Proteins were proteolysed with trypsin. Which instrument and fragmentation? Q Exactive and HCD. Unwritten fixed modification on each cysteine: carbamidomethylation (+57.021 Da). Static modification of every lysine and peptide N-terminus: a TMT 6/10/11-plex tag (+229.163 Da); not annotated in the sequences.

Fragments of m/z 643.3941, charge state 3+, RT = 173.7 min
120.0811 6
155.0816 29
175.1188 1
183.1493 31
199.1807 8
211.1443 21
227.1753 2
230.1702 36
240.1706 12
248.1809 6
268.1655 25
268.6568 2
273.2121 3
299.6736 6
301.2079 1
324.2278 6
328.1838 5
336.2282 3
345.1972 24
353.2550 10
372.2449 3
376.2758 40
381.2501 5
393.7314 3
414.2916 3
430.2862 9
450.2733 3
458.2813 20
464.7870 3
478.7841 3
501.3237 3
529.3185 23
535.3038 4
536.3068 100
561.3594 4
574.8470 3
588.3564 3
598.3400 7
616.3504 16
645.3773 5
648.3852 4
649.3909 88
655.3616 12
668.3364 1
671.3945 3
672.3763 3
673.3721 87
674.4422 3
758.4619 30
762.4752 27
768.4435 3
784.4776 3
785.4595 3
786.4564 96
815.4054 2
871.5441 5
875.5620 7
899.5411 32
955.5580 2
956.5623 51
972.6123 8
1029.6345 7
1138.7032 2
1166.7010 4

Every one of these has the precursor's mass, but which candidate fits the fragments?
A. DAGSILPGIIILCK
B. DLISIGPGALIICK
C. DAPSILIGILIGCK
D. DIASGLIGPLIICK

Selected: D, DIASGLIGPLIICK.

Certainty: 99%
Annotation: 155.0816: int GP | 183.1493: int PL-28 | 199.1807: int LI-28 | 211.1443: int PL | 227.1753: int LI | 230.1702: intact tag | 268.1655: int IGP | 268.6568: y2^2 | 324.2278: int PLI | 345.1972: b1 | 376.2758: y1 | 381.2501: int LIGP | 430.2862: a2 | 458.2813: b2 | 501.3237: a3 | 529.3185: b3 | 536.3068: y2 | 588.3564: a4 | 598.3400: b4-18 | 616.3504: b4 | 645.3773: a5 | 649.3909: y3 | 655.3616: b5-18 | 673.3721: b5 | 758.4619: a6 | 762.4752: y4 | 768.4435: b6-18 | 786.4564: b6 | 871.5441: a7 | 875.5620: y5 | 899.5411: b7 | 956.5623: b8 | 972.6123: y6 | 1029.6345: y7 | 1138.7032: a10 | 1166.7010: b10